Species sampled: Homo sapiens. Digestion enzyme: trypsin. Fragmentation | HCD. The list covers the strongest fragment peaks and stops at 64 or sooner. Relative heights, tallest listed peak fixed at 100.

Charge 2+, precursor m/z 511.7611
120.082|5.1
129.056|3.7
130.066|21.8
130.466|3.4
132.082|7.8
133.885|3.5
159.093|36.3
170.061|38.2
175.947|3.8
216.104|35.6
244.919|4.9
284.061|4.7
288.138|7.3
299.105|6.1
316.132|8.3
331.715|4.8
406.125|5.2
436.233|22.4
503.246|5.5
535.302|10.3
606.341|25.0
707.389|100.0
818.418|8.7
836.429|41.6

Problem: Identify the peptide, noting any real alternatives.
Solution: WQ(deam)TAVFNR, confident

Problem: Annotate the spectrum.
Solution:
y6	707.39
y7	836.43
immonium W	159.09
y5	606.34
y3	436.23
y4	535.30
y7-H2O	818.42
b2	316.13
a2	288.14
b2-NH3	299.11
parent-NH3²⁺	503.25
immonium F	120.08

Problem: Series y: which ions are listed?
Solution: y3, y4, y5, y6 and y7.

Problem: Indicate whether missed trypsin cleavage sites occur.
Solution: No site was missed.

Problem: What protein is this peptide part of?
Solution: Membrane-bound transcription factor site-2 protease (MBTPS2, O43462), residues 52 to 59.

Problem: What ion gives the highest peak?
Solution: Peak at m/z 707.389, assigned y6: the last 6 residues (TAVFNR), charge 1+.